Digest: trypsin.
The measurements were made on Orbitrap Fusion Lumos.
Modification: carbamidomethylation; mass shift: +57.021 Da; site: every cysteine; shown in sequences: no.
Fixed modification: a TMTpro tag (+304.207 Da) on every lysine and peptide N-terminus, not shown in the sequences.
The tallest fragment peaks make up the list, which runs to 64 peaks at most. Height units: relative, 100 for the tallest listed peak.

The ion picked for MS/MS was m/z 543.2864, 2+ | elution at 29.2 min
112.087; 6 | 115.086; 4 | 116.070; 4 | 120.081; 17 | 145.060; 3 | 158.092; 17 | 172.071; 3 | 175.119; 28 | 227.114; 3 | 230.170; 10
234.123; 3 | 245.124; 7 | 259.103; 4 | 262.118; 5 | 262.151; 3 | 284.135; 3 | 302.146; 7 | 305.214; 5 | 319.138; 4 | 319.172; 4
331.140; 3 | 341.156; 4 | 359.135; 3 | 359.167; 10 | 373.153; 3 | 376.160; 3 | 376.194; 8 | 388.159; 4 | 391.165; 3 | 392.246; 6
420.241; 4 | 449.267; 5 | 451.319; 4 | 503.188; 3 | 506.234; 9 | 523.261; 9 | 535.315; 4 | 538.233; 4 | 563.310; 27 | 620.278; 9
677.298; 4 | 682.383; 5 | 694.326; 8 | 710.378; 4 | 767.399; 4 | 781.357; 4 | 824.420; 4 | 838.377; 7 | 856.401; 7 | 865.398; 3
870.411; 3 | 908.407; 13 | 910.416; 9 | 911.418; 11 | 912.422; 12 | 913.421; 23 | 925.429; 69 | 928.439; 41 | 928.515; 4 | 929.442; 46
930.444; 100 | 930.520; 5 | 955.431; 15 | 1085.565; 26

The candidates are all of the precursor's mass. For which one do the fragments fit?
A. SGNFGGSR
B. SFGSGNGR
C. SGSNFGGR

A, peptide SGNFGGSR.

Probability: 0.99
Fragment annotation: 112.087: imm R-17; 120.081: imm F; 158.092: y1-17; 175.119: y1; 245.124: y2-17; 262.118: int(FGG); 262.151: y2; 302.146: y3-17; 305.214: tag ion; 319.138: int(GNF); 319.172: y3; 359.167: y4-17; 376.160: int(GNFG); 376.194: y4; 392.246: b1; 449.267: b2; 506.234: y5-17; 523.261: y5; 535.315: a3; 563.310: b3; 620.278: y6-17; 677.298: y7-17; 682.383: a4; 694.326: y7; 710.378: b4; 767.399: b5; 824.420: b6; 1085.565: precursor